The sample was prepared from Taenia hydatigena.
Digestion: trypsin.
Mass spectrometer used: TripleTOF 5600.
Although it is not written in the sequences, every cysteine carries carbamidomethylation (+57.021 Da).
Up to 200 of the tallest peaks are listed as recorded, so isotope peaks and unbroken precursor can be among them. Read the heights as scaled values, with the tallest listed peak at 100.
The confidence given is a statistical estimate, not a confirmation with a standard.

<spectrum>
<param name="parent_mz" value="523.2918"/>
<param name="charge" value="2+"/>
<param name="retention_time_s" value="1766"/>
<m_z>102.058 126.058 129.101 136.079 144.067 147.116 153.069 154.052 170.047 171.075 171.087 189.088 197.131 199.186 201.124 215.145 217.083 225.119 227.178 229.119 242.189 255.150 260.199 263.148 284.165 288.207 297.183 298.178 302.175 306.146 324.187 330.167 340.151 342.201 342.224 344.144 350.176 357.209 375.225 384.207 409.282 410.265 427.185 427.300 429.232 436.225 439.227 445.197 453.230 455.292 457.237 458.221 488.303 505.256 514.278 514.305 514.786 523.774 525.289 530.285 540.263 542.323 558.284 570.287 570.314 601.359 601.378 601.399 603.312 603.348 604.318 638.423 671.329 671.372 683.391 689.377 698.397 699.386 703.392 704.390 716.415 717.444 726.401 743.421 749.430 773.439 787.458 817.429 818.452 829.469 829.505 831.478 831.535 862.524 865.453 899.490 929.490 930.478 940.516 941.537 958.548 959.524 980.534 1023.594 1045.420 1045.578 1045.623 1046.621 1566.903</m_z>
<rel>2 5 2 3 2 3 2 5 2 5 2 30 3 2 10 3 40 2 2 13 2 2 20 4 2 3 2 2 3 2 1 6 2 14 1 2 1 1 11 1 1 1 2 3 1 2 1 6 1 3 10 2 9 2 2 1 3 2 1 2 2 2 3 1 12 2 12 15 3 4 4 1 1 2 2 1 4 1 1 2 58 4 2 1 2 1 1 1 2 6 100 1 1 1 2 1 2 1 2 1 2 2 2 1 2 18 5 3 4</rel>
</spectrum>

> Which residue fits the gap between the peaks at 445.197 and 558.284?
gap=113.087; residue=leucine or isoleucine (L/I); residue mass=113.084

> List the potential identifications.
SEIDLLDIK (very high, 99%)

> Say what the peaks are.
- y7, 829.505
- y6, 716.415
- b2, 217.083
- a2, 189.088
- y2, 260.199
- precursor, 1045.578
- y5, 601.399
- internal IDL, 342.201
- internal ID, 229.119
- y3, 375.225
- internal ID-CO, 201.124
- y4, 488.303
- b3, 330.167
- b4, 445.197
- y6-H2O, 698.397
- y1, 147.116
- a3, 302.175
- precursor-NH3²⁺, 514.786
- b5, 558.284
- a5, 530.285
- internal LL, 227.178
- b4-H2O, 427.185
- precursor-H2O²⁺, 514.278
- b5-H2O, 540.263
- y8, 958.548
- y2-H2O, 242.189
- b6, 671.372
- y8-H2O, 940.516
- b8, 899.490
- y3-H2O, 357.209
- y8-NH3, 941.537
- y6-NH3, 699.386

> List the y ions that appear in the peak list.
y1, y2, y3, y4, y5, y6, y7 and y8.

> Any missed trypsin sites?
No, none.

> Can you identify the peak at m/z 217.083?
The m/z 217.083 peak is b2, meaning the first 2 residues (SE), charge 1+.

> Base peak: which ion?
Peak m/z 829.505 -> y7: the last 7 residues (IDLLDIK), charge 1+.